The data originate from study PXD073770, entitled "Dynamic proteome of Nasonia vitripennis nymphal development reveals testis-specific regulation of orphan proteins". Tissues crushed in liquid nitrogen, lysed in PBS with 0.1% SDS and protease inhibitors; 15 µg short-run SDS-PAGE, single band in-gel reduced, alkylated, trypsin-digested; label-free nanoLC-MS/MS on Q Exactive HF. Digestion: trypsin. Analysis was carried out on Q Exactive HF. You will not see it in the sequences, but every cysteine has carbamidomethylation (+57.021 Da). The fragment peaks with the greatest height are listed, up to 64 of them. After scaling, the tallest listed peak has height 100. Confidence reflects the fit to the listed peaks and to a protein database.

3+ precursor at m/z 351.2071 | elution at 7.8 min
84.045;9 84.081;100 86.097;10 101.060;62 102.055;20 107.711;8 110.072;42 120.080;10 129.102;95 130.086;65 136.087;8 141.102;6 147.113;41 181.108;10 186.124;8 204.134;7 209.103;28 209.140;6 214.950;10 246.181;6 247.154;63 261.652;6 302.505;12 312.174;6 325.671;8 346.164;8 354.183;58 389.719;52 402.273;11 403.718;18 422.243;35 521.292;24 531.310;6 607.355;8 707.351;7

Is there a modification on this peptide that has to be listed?
Nope.

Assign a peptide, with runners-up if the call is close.
LRNHEGVVK
ID confidence: 0.90

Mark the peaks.
mz,ion
84.045,E-H2O immonium
84.081,K-NH3 immonium
86.097,L/I immonium
102.055,E immonium
110.072,H immonium
129.102,y1-H2O
130.086,y1-NH3
147.113,y1
246.181,y2
325.671,b5++
354.183,b6++
402.273,y4
403.718,b7++
521.292,b4
531.310,y5
707.351,b6

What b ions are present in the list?
b4, b5, b6 and b7.

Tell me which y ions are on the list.
y1, y2, y4 and y5.

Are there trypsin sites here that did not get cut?
missed=1; after R2.

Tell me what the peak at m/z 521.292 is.
That's b4 at m/z 521.292, in other words the first 4 residues (LRNH), charge 1+.